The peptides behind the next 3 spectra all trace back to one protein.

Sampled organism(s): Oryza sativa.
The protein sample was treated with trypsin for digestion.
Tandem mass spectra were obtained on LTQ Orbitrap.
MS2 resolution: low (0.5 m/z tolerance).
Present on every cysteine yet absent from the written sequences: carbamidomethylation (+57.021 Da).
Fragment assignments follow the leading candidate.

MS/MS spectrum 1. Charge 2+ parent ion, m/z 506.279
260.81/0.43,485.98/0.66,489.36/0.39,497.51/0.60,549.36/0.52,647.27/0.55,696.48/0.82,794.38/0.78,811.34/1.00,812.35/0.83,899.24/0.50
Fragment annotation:
549.36 → y5
696.48 → y6
811.34 → y7
647.27 → b6
794.38 → b7
497.51 → precursor-18^2+
Top candidate: LSDFLAFAK
Estimated confidence: 99%

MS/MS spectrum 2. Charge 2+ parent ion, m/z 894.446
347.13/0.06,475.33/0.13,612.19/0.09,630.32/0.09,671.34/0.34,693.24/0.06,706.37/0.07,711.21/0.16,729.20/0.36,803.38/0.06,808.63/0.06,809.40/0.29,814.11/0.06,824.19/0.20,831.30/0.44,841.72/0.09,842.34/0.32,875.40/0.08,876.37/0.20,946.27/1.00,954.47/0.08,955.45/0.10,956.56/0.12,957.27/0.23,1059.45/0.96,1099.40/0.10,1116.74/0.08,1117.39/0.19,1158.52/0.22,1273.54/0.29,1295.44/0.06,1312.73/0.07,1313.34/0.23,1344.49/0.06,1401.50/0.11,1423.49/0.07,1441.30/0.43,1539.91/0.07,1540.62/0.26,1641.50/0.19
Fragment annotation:
347.13 → y3
475.33 → y4
671.34 → y6
831.30 → y7
946.27 → y8
1059.45 → y9
1158.52 → y10
1273.54 → y11
1344.49 → y12
1401.50 → y13
809.40 → y15^2+
630.32 → b7
729.20 → b8
842.34 → b9
957.27 → b10
1117.39 → b11
1540.62 → b15
612.19 → b7-18
711.21 → b8-18
824.19 → b9-18
1099.40 → b11-18
1295.44 → b13-18
1423.49 → b14-18
Top candidate: AVTDGADVIDCPVQVTK
Estimated confidence: 99%

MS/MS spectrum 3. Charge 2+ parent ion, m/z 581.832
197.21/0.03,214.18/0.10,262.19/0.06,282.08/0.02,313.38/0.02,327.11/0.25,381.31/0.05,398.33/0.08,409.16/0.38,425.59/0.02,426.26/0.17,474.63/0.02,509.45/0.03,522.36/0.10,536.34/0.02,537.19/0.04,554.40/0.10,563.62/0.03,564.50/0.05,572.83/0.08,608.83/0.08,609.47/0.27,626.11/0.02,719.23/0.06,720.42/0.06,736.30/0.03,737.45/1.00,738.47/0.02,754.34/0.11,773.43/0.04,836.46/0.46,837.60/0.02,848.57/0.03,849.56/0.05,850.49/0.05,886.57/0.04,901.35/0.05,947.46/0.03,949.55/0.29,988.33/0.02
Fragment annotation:
262.19 → y2
409.16 → y3
522.36 → y4
609.47 → y5
737.45 → y6
836.46 → y7
949.55 → y8
214.18 → b2
327.11 → b3
426.26 → b4
554.40 → b5
754.34 → b7
901.35 → b8
720.42 → y6-17
197.21 → b2-17
536.34 → b5-18
537.19 → b5-17
736.30 → b7-18
398.33 → a4
572.83 → precursor-18^2+
738.47 → y6 13C
837.60 → y7 13C
Top candidate: VNLVQSLFSR
Estimated confidence: 99%

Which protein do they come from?
glycerophosphodiester phosphodiesterase (Os02g0588500, A3A8H9).

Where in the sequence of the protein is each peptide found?
VNLVQSLFSR (133-142), AVTDGADVIDCPVQVTK (377-393), LSDFLAFAK (474-482).

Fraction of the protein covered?
Out of 749 residues, 36; that is 5%.